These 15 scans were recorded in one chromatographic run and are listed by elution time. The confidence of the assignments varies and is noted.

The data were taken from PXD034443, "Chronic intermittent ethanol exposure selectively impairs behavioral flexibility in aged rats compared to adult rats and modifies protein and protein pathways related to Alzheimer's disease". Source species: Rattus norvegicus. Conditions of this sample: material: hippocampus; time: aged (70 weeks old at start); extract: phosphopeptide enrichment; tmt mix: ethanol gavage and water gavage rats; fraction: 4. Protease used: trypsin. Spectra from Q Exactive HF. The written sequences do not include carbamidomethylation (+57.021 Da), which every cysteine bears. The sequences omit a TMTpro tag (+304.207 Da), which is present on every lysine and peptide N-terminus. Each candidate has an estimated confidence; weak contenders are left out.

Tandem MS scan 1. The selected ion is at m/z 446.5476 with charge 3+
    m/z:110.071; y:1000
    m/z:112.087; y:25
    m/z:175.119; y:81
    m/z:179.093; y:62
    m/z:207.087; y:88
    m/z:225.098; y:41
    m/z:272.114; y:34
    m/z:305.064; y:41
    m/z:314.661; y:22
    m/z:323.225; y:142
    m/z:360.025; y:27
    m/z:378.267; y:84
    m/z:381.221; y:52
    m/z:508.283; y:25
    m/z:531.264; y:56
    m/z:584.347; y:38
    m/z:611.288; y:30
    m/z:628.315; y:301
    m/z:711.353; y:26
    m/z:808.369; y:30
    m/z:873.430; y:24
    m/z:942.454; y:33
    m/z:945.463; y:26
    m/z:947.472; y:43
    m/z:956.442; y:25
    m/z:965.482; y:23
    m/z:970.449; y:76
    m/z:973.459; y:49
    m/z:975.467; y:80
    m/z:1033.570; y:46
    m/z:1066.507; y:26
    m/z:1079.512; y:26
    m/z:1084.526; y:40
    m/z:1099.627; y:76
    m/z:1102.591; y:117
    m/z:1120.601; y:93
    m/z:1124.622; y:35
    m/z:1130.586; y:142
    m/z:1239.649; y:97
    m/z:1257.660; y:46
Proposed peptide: HST[+79.9663]PGGNQR
Probability: 0.65
Other candidates: HS[+79.9663]TPGGNQR (confidence 0.30)
The peaks do not settle the modification site.
Protein: Ninjurin-2 (Ninj2, Q9JHE8) | Neutral mass: 1336.621 Da
Assignments (top candidate):
- Imm-H, 110.071
- y_6, 628.315
- y_1, 175.119
- y_5, 531.264
- y_6-NH3, 611.288
- y_7-H3PO4, 711.353
- Imm-R-NH3, 112.087
- y_6^2+, 314.661

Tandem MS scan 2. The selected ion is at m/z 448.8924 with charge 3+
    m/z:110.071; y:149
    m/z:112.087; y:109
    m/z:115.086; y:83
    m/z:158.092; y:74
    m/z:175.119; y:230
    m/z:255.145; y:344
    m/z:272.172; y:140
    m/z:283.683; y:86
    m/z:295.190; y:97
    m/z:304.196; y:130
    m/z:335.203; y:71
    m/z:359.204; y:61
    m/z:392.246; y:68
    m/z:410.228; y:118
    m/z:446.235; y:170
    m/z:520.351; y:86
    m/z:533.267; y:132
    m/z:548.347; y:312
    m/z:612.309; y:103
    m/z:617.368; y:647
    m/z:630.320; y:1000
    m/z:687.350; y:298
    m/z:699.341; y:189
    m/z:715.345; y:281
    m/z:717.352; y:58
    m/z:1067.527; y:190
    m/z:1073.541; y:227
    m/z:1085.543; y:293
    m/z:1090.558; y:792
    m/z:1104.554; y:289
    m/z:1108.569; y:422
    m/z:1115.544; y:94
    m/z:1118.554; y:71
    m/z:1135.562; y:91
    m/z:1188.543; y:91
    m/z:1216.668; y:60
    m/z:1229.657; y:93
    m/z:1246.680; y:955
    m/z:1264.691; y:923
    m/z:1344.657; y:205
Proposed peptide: SRS[+79.9663]PSSSPR
Probability: 0.99
Elemental formula: C45[13C]7H91N16[15N]2O21P | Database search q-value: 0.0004 | Protein: FYVE, RhoGEF and PH domain containing 6 (Fgd6, A0A0G2K7L6) | Neutral mass: 1343.655 Da | Stretches of unproven order: none
Assignments:
- y_6, 630.320
- b_3-H3PO4, 617.368
- y_2-NH3, 255.145
- b_2, 548.347
- a_3, 687.350
- b_3, 715.345
- y_1, 175.119
- precursor, 1344.657
- y_7-H3PO4, 699.341
- y_4, 446.235
- y_2, 272.172
- y_5, 533.267
- Imm-R-NH3, 112.087
- y_6-H2O, 612.309
- a_2, 520.351
- y_1-NH3, 158.092
- b_1, 392.246
- y_3, 359.204

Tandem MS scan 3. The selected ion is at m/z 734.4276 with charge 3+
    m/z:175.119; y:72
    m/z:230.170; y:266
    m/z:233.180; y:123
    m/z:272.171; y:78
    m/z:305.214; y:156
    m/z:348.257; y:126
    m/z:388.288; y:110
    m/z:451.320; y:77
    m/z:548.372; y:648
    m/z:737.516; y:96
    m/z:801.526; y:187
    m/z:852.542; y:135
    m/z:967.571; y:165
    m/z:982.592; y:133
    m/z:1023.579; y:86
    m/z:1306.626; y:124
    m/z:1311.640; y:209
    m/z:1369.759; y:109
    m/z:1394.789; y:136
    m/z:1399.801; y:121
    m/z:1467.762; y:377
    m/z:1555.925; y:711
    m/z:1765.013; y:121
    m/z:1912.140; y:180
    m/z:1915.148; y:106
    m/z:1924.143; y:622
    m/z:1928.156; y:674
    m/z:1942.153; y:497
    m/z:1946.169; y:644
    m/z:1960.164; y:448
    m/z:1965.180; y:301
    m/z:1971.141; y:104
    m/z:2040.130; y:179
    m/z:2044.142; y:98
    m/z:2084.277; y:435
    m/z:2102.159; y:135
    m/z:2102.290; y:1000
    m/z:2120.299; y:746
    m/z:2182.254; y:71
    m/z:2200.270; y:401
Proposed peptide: KDDKSS[+79.9663]PK
Probability: 0.90
Other candidates: KDDKS[+79.9663]SPK (confidence 0.05)
The peaks do not settle the modification site.
Elemental formula: C69[13C]28H166N15[15N]8O30P | Protein: Sodium/potassium-transporting ATPase subunit alpha-3 (Atp1a3, P06687) | Neutral mass: 2200.261 Da | Stretches of unproven order: K4-S6
Assignments (top candidate):
- b_6-H3PO4, 1555.925
- y_2, 548.372
- b_3, 967.571
- intact tag, 305.214
- b_2, 852.542
- b_1, 737.516
- y_1, 451.320

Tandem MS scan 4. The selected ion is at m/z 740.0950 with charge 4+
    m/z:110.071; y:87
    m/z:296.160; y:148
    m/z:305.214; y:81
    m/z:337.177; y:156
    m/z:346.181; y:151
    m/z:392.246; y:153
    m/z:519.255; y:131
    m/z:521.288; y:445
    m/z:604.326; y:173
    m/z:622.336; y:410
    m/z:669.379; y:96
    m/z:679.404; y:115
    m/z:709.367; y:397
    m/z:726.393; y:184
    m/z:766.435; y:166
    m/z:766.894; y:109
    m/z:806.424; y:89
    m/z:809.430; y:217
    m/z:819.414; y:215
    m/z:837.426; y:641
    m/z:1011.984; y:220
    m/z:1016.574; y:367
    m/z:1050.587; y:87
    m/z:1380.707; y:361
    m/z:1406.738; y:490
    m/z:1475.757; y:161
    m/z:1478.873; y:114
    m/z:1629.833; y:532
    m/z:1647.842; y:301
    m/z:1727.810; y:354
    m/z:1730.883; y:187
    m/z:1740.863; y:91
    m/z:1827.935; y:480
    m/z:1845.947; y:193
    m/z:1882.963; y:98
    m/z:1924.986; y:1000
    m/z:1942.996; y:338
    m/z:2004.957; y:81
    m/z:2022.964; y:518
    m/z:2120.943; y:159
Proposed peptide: SETSQPPTPGS[+79.9663]PSHS[+79.9663]PLHSGPRPR
Probability: 0.50
Other candidates: SETSQPPT[+79.9663]PGSPSHS[+79.9663]PLHSGPRPR (confidence 0.15); SETSQPPTPGS[+79.9663]PS[+79.9663]HSPLHSGPRPR (confidence 0.15); SETSQPPT[+79.9663]PGSPS[+79.9663]HSPLHSGPRPR (confidence 0.05)
The peaks do not settle the modification site.
Neutral mass: 2956.351 Da
Assignments (top candidate):
- b_5, 837.426
- y_19-H3PO4, 2022.964
- y_13-H3PO4, 1406.738
- b_2, 521.288
- b_3, 622.336
- b_4, 709.367
- y_9, 1016.574
- y_16-H3PO4, 1727.810
- y_19-H3PO4^2+, 1011.984
- a_5, 809.430
- b_5-H2O, 819.414
- b_3-H2O, 604.326
- y_19, 2120.943
- b_1, 392.246
- internal PPT, 296.160
- y_6, 669.379
- Imm-H, 110.071
- intact tag, 305.214

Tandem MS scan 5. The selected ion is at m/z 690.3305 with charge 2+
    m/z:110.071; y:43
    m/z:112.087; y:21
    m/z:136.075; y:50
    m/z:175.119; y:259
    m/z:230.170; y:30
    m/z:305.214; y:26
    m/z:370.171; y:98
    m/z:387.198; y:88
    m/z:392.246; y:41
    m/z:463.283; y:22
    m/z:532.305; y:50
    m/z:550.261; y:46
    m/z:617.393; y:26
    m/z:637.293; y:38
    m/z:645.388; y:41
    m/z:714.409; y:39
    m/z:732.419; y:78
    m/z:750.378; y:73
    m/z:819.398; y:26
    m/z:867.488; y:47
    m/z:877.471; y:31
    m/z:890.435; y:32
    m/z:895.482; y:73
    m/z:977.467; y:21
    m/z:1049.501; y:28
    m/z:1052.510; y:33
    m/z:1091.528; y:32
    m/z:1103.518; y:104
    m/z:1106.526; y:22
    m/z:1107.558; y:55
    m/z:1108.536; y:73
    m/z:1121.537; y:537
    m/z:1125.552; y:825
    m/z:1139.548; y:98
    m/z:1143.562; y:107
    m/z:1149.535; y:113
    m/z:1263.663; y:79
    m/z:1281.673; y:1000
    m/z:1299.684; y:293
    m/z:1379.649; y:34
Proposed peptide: SAS[+79.9663]LSYPDR
Probability: 0.99
Elemental formula: C50[13C]7H92N13[15N]2O22P | Protein: Metal transporter CNNM4 (Cnnm4, P0C588) | Neutral mass: 1378.646 Da | Stretches of unproven order: P7-D8
Assignments:
- y_1, 175.119
- y_3-NH3, 370.171
- y_3, 387.198
- b_5-H3PO4, 732.419
- b_6-H3PO4, 895.482
- y_6, 750.378
- b_8-H3PO4, 1107.558
- b_3-H3PO4, 532.305
- Imm-Y, 136.075
- y_4, 550.261
- b_1, 392.246
- b_4-H3PO4, 645.388
- y_5, 637.293
- precursor, 1379.649
- y_8-H3PO4, 890.435
- y_7-H3PO4, 819.398
- intact tag, 305.214
- b_2, 463.283
- Imm-R-NH3, 112.087

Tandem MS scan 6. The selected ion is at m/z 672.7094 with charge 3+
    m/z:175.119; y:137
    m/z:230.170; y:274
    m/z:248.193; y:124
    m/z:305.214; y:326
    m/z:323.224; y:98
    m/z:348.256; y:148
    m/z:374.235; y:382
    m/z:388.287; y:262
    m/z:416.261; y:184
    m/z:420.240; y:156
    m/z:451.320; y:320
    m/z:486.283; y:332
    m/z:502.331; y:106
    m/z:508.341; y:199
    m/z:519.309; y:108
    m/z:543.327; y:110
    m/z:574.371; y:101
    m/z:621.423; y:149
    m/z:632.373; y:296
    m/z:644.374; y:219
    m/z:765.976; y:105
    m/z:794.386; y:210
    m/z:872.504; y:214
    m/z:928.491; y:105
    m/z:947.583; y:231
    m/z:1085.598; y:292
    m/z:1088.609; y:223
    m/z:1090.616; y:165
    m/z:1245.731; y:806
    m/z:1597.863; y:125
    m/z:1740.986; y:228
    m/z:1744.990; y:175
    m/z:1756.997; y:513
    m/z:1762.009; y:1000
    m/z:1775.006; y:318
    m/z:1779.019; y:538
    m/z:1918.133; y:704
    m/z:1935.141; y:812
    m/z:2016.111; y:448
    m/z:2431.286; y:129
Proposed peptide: DVINRS[+79.9663]PTQLGK
Probability: 0.90
Elemental formula: C72[13C]14H149N20[15N]4O28P | Protein: Rho GTPase activating protein 32 (Arhgap32, A0ABK0LN08) | Neutral mass: 2015.106 Da | Stretches of unproven order: I3-S6, P7-Q9
Assignments:
- precursor, 2016.111
- b_6-H3PO4^2+, 486.283
- intact tag, 305.214
- y_1, 451.320
- y_6, 947.583
- y_2, 508.341
- b_1, 420.240
- y_3, 621.423
- b_2, 519.309

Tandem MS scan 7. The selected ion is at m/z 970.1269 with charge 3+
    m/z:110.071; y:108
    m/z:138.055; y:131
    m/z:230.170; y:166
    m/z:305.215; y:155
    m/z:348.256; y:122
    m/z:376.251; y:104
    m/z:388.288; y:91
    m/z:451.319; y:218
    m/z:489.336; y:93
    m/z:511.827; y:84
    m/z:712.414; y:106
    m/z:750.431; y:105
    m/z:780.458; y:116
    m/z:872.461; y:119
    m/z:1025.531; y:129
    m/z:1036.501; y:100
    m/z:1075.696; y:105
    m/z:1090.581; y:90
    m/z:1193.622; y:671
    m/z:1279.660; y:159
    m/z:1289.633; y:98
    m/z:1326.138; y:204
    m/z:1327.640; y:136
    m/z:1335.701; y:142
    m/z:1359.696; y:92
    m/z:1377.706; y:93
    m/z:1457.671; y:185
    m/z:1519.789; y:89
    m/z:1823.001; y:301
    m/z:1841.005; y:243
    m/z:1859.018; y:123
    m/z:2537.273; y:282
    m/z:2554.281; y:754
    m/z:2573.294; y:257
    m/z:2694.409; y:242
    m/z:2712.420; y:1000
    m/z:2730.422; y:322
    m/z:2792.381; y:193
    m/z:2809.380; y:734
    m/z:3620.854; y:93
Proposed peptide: YNTEGRVS[+79.9663]PSPSQES[+79.9663]LSSSK
Probability: 0.55
Other candidates: YNTEGRVS[+79.9663]PSPS[+79.9663]QESLSSSK (confidence 0.25); YNTEGRVS[+79.9663]PS[+79.9663]PSQESLSSSK (confidence 0.05)
The peaks do not settle the modification site.
Neutral mass: 2907.359 Da
Assignments (top candidate):
- b_8-H3PO4, 1193.622
- y_1, 451.319
- b_10-H2O, 1457.671
- intact tag, 305.215
- y_10-H3PO4, 1335.701
- b_6, 1025.531
- y_4, 712.414
- b_10-H3PO4, 1377.706
- y_12-H3PO4, 1519.789

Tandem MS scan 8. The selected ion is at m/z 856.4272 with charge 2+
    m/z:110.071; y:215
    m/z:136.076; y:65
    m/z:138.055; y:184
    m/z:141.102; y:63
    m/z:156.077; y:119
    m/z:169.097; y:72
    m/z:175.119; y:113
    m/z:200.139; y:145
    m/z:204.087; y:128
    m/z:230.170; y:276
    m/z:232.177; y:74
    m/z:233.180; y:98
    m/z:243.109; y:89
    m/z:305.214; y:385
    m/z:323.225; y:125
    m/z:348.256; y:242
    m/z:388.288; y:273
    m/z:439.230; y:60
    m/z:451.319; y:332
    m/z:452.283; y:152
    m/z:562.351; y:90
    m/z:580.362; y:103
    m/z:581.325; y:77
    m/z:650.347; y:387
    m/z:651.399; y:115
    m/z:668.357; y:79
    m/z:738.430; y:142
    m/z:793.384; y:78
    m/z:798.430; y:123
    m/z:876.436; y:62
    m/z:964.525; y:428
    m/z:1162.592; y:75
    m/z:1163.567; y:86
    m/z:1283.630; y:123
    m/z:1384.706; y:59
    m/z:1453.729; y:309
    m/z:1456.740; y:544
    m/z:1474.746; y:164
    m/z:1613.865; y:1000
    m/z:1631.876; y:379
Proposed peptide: FES[+79.9663]PESAEK
Probability: 0.99
Elemental formula: C60[13C]14H117N12[15N]4O27P | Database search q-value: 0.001 | Neutral mass: 1710.840 Da | Stretches of unproven order: P4-E5
Assignments:
- y_6, 964.525
- b_3-H3PO4, 650.347
- intact tag, 305.214
- y_1, 451.319
- b_1, 452.283
- y_4, 738.430
- y_3, 651.399
- y_2, 580.362
- y_2-H2O, 562.351
- b_2, 581.325
- y_8-H3PO4, 1162.592
- b_5-H3PO4, 876.436

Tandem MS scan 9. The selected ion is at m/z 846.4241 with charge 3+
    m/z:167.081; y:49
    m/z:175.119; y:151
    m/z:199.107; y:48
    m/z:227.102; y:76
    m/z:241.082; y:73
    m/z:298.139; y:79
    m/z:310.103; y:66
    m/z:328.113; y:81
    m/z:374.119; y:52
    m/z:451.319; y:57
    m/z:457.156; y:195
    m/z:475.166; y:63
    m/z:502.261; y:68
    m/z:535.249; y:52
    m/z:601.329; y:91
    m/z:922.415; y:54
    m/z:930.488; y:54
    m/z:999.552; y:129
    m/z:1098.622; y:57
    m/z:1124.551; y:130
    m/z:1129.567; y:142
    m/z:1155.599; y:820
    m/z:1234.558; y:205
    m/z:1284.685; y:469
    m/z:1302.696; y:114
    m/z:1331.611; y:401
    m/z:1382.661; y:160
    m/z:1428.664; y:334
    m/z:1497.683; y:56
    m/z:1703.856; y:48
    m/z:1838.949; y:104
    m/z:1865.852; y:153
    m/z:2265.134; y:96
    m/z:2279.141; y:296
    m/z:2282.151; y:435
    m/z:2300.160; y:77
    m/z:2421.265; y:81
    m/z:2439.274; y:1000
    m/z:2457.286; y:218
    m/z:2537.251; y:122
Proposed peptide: SS[+79.9663]TRPPSVADPQSLEVPTER
Probability: 0.30
Other candidates: SSTRPPS[+79.9663]VADPQSLEVPTER (confidence 0.25); S[+79.9663]STRPPSVADPQSLEVPTER (confidence 0.20); SST[+79.9663]RPPSVADPQSLEVPTER (confidence 0.15)
The peaks do not settle the modification site.
Protein: WW domain binding protein 1-like (Wbp1l, P0C1G7) | Neutral mass: 2536.250 Da
Assignments (top candidate):
- y_10, 1155.599
- b_10-H3PO4, 1284.685
- b_10, 1382.661
- y_1, 175.119
- b_7-H3PO4, 999.552
- precursor, 2537.251
- b_15-H3PO4, 1838.949
- y_5, 601.329
- y_4, 502.261
- b_8-H3PO4, 1098.622
- y_8, 930.488
- y_16-H2O, 1703.856

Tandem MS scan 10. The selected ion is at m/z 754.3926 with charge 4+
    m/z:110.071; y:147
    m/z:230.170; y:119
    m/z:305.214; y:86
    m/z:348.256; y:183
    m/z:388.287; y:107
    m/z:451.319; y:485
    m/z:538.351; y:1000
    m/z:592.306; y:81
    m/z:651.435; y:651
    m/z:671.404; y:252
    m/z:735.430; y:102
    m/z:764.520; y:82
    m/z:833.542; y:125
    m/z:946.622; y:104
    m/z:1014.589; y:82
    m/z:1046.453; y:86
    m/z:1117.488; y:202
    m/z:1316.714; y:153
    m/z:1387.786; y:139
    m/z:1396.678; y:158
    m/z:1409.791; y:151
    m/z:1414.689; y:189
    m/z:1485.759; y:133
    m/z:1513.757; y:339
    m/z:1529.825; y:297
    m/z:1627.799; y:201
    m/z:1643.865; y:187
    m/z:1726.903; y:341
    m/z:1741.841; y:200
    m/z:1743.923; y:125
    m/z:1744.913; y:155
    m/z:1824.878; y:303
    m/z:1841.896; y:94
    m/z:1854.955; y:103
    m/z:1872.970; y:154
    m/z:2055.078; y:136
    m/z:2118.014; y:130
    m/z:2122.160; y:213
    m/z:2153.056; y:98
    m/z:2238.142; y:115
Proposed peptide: HRHPS[+79.9663]LASSGVNGGTQLS[+79.9663]ILSK
Probability: 0.85
Other candidates: HRHPSLAS[+79.9663]SGVNGGTQLS[+79.9663]ILSK (confidence 0.10); HRHPSLASS[+79.9663]GVNGGTQLS[+79.9663]ILSK (confidence 0.05)
The peaks do not settle the modification site.
Elemental formula: C111[13C]14H212N34[15N]4O43P2 | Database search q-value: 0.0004 | Protein: Pituitary adenylate cyclase-activating polypeptide type I receptor (Adcyap1r1, P32215) | Neutral mass: 3013.541 Da | Stretches of unproven order: H1-H3, P4-A7, S9-G10, T15-S18
Assignments (top candidate):
- y_2, 538.351
- y_3, 651.435
- y_1, 451.319
- y_14-H2O, 1726.903
- b_11, 1513.757
- b_15-H2O, 1824.878
- b_12-H3PO4, 1529.825
- b_12, 1627.799
- b_14, 1741.841
- b_10, 1414.689
- b_14-H3PO4, 1643.865
- b_10-H2O, 1396.678
- y_14, 1744.913
- b_16-H3PO4, 1872.970
- b_10-H3PO4, 1316.714
- Imm-H, 110.071
- a_11, 1485.759
- y_5-H3PO4, 833.542
- y_6-H3PO4, 946.622
- b_3, 735.430
- b_18-H3PO4, 2153.056
- intact tag, 305.214
- b_6-H3PO4, 1014.589
- y_4, 764.520
- b_7^2+, 592.306

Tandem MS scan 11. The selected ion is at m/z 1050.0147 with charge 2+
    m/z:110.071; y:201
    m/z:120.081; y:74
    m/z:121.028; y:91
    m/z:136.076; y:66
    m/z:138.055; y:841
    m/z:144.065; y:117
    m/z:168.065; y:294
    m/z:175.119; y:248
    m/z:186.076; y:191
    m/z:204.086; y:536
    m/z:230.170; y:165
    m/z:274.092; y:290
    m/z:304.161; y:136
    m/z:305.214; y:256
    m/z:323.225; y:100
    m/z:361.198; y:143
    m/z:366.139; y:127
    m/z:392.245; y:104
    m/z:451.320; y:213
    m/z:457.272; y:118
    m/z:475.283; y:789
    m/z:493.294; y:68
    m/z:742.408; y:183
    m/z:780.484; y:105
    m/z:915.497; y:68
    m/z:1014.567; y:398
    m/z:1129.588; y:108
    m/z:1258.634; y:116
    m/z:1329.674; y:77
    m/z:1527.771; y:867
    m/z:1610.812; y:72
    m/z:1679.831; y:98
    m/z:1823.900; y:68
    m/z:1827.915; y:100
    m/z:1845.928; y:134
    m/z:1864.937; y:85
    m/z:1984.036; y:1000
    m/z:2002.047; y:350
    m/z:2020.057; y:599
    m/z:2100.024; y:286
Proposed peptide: STPT[+79.9663]AEDVTAPLVEER
Probability: 0.60
Other candidates: ST[+79.9663]PTAEDVTAPLVEER (confidence 0.20); STPTAEDVT[+79.9663]APLVEER (confidence 0.05)
The peaks do not settle the modification site.
Protein: Microtubule-associated protein tau (Mapt, P19332) | Neutral mass: 2098.015 Da
Assignments (top candidate):
- b_2-H2O, 475.283
- intact tag, 305.214
- y_1, 175.119
- y_6, 742.408
- y_2, 304.161
- b_1, 392.245
- b_2, 493.294

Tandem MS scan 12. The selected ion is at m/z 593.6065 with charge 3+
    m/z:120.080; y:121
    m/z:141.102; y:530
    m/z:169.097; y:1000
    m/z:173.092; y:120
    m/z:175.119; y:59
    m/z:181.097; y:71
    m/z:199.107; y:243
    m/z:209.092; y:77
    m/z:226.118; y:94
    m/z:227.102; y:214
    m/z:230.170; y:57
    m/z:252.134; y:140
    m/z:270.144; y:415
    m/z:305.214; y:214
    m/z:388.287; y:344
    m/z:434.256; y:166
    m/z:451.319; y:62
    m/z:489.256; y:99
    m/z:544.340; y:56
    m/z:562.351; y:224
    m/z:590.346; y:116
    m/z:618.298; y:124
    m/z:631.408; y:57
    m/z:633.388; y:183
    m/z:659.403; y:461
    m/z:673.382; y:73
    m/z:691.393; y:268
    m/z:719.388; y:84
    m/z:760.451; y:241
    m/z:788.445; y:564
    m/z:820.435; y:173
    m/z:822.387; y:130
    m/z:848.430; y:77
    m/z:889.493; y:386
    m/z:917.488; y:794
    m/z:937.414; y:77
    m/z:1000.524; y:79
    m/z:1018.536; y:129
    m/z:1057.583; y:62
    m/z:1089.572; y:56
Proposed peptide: EIS[+79.9663]QDGFEWQR
Probability: 0.90
Elemental formula: C69[13C]7H113N18[15N]2O27P | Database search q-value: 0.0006 | Protein: Microtubule-associated protein (Map4, A0A8I5ZRQ1) | Neutral mass: 1777.798 Da | Stretches of unproven order: I2-Q4, G6-F7, W9-Q10
Assignments:
- intact tag, 305.214
- b_1, 434.256
- y_6, 822.387
- y_4, 618.298
- Imm-F, 120.080
- y_3, 489.256
- y_7, 937.414
- y_1, 175.119

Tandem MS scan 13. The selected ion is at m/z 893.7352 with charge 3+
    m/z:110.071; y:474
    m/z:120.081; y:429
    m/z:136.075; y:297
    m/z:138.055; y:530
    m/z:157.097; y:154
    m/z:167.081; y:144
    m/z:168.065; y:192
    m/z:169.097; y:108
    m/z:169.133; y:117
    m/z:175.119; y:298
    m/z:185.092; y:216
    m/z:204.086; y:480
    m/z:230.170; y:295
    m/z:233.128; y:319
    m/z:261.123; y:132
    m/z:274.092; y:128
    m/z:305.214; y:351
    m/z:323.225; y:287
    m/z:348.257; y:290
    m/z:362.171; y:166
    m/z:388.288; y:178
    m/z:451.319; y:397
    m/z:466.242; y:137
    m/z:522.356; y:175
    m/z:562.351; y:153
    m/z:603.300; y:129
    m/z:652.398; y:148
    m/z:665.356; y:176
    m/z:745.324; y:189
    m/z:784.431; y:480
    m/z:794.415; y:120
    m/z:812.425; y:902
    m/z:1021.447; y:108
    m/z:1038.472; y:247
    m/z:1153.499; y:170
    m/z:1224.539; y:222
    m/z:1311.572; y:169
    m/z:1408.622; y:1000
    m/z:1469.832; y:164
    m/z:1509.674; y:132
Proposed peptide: S[+79.9663]FGSFPYTPSADSNSFHQYR
Probability: 0.85
Other candidates: SFGS[+79.9663]FPYTPSADSNSFHQYR (confidence 0.15)
The peaks do not settle the modification site.
Elemental formula: C112[13C]7H165N28[15N]2O39P | Protein: Bridge-like lipid transfer protein family member 1 (Bltp1, F1LVK0) | Neutral mass: 2678.184 Da | Stretches of unproven order: S1-Y7, S13-F16, Q18-Y19
Assignments (top candidate):
- y_12, 1408.622
- b_5-H3PO4, 812.425
- Imm-H, 110.071
- Imm-F, 120.081
- intact tag, 305.214
- internal PY-CO, 233.128
- y_1, 175.119
- Imm-Y, 136.075
- y_8, 1038.472
- y_10, 1224.539
- internal PS, 185.092
- b_4-H2O, 745.324
- b_4-H3PO4, 665.356
- y_9, 1153.499
- y_11, 1311.572
- internal PYT, 362.171
- internal PS-CO, 157.097
- internal PS-H2O, 167.081
- y_3, 466.242
- internal PY, 261.123
- y_13, 1509.674
- y_4, 603.300
- y_8-NH3, 1021.447

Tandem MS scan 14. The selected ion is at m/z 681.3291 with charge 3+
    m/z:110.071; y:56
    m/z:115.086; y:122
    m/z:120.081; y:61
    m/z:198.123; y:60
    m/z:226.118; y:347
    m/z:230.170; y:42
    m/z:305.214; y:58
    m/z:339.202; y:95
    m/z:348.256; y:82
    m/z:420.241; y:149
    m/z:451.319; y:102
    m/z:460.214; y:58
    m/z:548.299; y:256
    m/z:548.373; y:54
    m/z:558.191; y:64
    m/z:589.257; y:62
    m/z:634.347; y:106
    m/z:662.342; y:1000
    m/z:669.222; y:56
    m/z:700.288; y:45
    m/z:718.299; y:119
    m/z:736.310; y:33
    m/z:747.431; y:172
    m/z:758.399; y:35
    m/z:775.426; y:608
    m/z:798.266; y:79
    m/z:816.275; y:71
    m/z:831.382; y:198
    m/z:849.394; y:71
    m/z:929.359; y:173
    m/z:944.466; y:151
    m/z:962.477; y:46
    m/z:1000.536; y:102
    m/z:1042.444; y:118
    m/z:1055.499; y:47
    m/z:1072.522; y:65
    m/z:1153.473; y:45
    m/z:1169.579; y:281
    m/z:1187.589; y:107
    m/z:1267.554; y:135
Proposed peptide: DQNLPQILEESRS[+79.9663]E
Probability: 0.70
Other candidates: DQNLPQILEES[+79.9663]RSE (confidence 0.25)
The peaks do not settle the modification site.
Protein: Contactin-associated protein 1 (Cntnap1, P97846) | Neutral mass: 2040.965 Da
Assignments (top candidate):
- b_3, 662.342
- b_4, 775.426
- internal PQ, 226.118
- y_10-H3PO4, 1169.579
- b_2, 548.299
- y_7-H3PO4, 831.382
- y_7, 929.359
- a_4, 747.431
- y_8-H3PO4, 944.466
- b_1, 420.241
- y_10, 1267.554
- y_6-H3PO4, 718.299
- y_8, 1042.444
- a_3, 634.347
- b_6, 1000.536
- internal LPQ, 339.202
- y_6-H2O, 798.266
- y_6, 816.275
- y_9-H3PO4, 1072.522
- y_4, 558.191
- y_5-H3PO4, 589.257
- internal PQ-CO, 198.123
- intact tag, 305.214
- y_4-H3PO4, 460.214
- y_5-H2O, 669.222
- y_9-NH3, 1153.473
- b_4-NH3, 758.399

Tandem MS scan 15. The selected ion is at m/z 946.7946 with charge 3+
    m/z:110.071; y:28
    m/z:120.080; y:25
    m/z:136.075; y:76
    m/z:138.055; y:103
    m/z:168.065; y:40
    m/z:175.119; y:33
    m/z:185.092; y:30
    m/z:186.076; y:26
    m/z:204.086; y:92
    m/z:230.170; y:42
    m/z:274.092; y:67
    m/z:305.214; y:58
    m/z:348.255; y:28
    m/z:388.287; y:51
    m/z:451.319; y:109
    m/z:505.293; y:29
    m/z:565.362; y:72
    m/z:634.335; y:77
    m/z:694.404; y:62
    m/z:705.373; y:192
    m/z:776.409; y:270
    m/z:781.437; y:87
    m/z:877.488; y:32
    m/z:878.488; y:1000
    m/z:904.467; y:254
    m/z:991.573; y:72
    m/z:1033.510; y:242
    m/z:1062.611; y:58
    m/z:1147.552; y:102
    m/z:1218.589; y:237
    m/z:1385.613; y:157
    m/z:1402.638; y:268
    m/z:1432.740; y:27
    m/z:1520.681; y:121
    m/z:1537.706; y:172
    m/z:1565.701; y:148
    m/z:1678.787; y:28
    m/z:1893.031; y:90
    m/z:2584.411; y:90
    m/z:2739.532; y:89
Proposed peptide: AEEAAQENAS[+79.9663]DYLAIPSENK
Probability: 0.99
Elemental formula: C106[13C]14H191N26[15N]4O46P | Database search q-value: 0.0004 | Protein: Sodium channel regulatory subunit beta-3 (Scn3b, Q9JK00) | Neutral mass: 2837.362 Da | Stretches of unproven order: A1-E2, S10-L13
Assignments:
- y_5, 878.488
- b_5, 776.409
- b_11-H3PO4, 1402.638
- b_6, 904.467
- b_7, 1033.510
- b_9, 1218.589
- b_4, 705.373
- b_12-H3PO4, 1565.701
- y_1, 451.319
- b_8, 1147.552
- y_4, 781.437
- b_3, 634.335
- Imm-Y, 136.075
- y_2, 565.362
- y_6, 991.573
- y_3, 694.404
- y_7, 1062.611
- intact tag, 305.214
- internal PS, 185.092
- b_2, 505.293
- a_1, 348.255
- b_13-H3PO4, 1678.787